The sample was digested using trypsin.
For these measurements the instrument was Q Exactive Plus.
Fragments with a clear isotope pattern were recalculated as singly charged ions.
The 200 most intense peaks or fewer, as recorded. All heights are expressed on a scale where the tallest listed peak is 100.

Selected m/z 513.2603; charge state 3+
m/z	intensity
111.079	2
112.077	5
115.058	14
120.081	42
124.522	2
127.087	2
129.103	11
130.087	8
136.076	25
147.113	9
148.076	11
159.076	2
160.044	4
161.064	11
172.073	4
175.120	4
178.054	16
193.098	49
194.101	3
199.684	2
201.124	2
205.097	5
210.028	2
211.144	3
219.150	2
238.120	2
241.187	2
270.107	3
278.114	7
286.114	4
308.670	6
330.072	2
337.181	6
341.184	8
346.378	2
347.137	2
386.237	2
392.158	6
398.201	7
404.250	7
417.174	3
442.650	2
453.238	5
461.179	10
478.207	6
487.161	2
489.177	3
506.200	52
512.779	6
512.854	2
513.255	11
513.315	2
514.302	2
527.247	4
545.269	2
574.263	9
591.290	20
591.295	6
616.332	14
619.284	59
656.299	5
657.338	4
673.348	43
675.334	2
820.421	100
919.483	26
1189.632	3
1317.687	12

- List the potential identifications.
  1. (+57.02)-YGNNIVFGPDKEK: 90%

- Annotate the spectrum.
  820.421 y7, 619.284 b5, 506.200 b4, 193.098 a1, 673.348 y6, 120.081 imm F, 919.483 y8, 136.076 imm Y, 591.290 a5, 616.332 y5, 1317.687 y12, 129.103 y1-H2O, 147.113 y1, 341.184 internal PDK, 130.087 y1-NH3, 404.250 y3, 398.201 internal GPDK, 278.114 b2, 478.207 a4, 392.158 b3, 337.181 y6++, 308.670 y5++, 205.097 internal FG, 172.073 internal GN, 286.114 internal GNN, 489.177 b4-NH3, 194.101 a1 iso1, 270.107 internal GPD, 386.237 y3-H2O

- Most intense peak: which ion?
  The ion observed at m/z 820.421 is y7. It represents the last 7 residues (FGPDKEK), charge 1+.

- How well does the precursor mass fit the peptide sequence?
  Taking 513.2597 as the calculated m/z, the error equals +1.2 ppm.

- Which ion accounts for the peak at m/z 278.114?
  The peak at m/z 278.114 is the ion b2, which here means the first 2 residues (YG), charge 1+.

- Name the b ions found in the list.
  b2, b3, b4 and b5.